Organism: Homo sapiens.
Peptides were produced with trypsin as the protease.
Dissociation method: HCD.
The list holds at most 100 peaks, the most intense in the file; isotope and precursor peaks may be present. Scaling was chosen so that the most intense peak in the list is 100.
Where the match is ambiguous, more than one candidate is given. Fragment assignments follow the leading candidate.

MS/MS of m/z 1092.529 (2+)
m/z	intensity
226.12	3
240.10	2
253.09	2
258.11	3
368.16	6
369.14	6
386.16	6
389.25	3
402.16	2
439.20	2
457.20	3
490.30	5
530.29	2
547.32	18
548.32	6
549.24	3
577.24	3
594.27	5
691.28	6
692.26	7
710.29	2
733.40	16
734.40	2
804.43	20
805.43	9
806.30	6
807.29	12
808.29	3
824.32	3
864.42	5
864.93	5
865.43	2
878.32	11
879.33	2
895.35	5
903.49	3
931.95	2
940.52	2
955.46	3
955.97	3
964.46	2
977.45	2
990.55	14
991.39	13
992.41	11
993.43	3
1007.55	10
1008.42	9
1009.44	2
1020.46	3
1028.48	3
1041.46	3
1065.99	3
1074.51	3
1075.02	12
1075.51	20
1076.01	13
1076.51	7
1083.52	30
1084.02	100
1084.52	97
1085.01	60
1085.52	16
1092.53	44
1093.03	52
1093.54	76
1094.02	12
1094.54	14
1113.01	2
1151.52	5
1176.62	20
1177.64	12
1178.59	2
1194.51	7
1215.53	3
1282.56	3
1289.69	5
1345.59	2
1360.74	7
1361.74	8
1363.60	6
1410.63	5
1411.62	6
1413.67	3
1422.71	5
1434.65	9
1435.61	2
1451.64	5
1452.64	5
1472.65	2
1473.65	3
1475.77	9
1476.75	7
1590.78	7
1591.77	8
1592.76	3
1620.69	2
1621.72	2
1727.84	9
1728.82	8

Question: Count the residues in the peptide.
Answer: Length: 19 residues.

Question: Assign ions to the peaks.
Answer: 1084.02 is prec-NH3 2+, 1084.52 is prec-NH3 2+ isotope, 1093.54 is prec 2+ 2nd isotope, 1085.01 is prec-NH3 2+ 2nd isotope, 1093.03 is prec 2+ isotope, 1092.53 is prec 2+, 1083.52 is prec-H2O 2+, 1176.62 is y10, 804.43 is y7, 547.32 is y5, 1085.52 is prec-NH3 2+ 3rd isotope, 733.40 is y6, 990.55 is y9, 991.39 is b9-NH3, 807.29 is b7-NH3, 878.32 is b8-NH3, 1434.65 is b13-NH3, 1008.42 is b9, 1475.77 is y13, 805.43 is y7 isotope, 1727.84 is y15, 1361.74 is y12 isotope, 1590.78 is y14, 1360.74 is y12, 692.26 is b6-NH3, 1194.51 is b10, 691.28 is b6-H2O, 806.30 is b7-H2O, 368.16 is b3-H2O, 1363.60 is b12-NH3, 386.16 is b3, 548.32 is y5 isotope, 369.14 is b3-NH3, 864.42 is y15 2+, 864.93 is y15 2+ isotope, 1452.64 is b13 isotope, 1289.69 is y11, 1451.64 is b13, 490.30 is y4, 895.35 is b8, 594.27 is b5, 577.24 is b5-NH3, 389.25 is y3, 955.46 is y17-NH3 2+, 903.49 is y8, 955.97 is y17-NH3 2+ isotope, 808.29 is b7-NH3 isotope, 824.32 is b7, 1028.48 is y18 2+, 258.11 is b2, 457.20 is b4, 865.43 is y15 2+ 2nd isotope, 879.33 is b8-NH3 isotope, 734.40 is y6 isotope, 1620.69 is b14-NH3, 439.20 is b4-H2O, 530.29 is y5-NH3, 253.09 is int. HD, 240.10 is b2-H2O

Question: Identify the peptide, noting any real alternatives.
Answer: QEQAHDDAIWSVAWGTNKK
Match probability: 99%